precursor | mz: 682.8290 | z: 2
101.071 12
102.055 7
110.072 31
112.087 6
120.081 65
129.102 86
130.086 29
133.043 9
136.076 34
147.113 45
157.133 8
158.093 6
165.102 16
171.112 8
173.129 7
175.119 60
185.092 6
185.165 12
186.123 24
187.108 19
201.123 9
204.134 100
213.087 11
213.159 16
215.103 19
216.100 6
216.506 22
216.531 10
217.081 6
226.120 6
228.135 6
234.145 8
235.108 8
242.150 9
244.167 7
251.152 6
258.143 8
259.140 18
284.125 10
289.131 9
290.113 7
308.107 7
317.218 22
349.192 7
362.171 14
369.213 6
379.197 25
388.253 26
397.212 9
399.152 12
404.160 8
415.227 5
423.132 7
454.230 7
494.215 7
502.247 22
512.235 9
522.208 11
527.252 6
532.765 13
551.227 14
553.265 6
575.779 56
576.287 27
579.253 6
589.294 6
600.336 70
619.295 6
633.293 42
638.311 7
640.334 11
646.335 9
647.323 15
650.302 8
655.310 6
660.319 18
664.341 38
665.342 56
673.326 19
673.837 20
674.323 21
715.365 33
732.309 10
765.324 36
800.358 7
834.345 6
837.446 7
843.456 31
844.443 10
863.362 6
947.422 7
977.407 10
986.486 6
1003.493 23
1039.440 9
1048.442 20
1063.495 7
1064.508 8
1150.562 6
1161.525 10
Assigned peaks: 147.113 = y1 +K, 204.134 = y2 +G, 317.218 = y3 +I, 388.253 = y4 +A, 600.336 = y6 +PD, 715.365 = y7 +D, 843.456 = y8 +K, 1003.493 = y9 +C[Carbamidomethyl], 502.247 = y9(2+), 1150.562 = y10 +F, 575.779 = y10(2+), 633.293 = y11(2+) +D, 215.103 = b2 +VD, 362.171 = b3 +F, 522.208 = b4 +C[Carbamidomethyl], 650.302 = b5 +K, 765.324 = b6 +D, 977.407 = b8 +PD, 1048.442 = b9 +A, 1161.525 = b10 +I, 129.102 = y1-H2O, 130.086 = y1-NH3, 186.123 = y2-H2O, 187.108 = a2, 674.323 = p-NH3(2+), 171.112 = int(IG), 185.092 = int(DP-CO), 213.087 = int(DP), 242.150 = int(AIG), 284.125 = int(PDA), 289.131 = int(C[Carbamidomethyl]K), 308.107 = int(FC[Carbamidomethyl]), 399.152 = int(DPDA), 404.160 = int(C[Carbamidomethyl]KD), 423.132 = int(DFC[Carbamidomethyl]), 454.230 = int(PDAIG), 551.227 = int(DFC[Carbamidomethyl]K), 120.081 = Imm-F, 133.043 = Imm-C(cam)
What it could be:
  VDFC[Carbamidomethyl]KDPDAIGK, near certain
Modifications: carbamidomethylation on C4
Calculated mass: 1363.6442 Da
Cleavages seen: 10 of 11
From protein: Caspase-6 (Casp6, O08738)
Order taken from the database: P7-D8

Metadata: Sample species: Mus musculus. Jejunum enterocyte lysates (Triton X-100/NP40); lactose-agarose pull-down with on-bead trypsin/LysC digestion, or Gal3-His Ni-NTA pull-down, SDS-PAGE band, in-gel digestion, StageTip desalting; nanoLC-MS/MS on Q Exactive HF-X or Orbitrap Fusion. Recorded for this sample: strain: C57BL/6; material: jejunum enterocytes. Protease for the digest: trypsin. Fragmentation | HCD.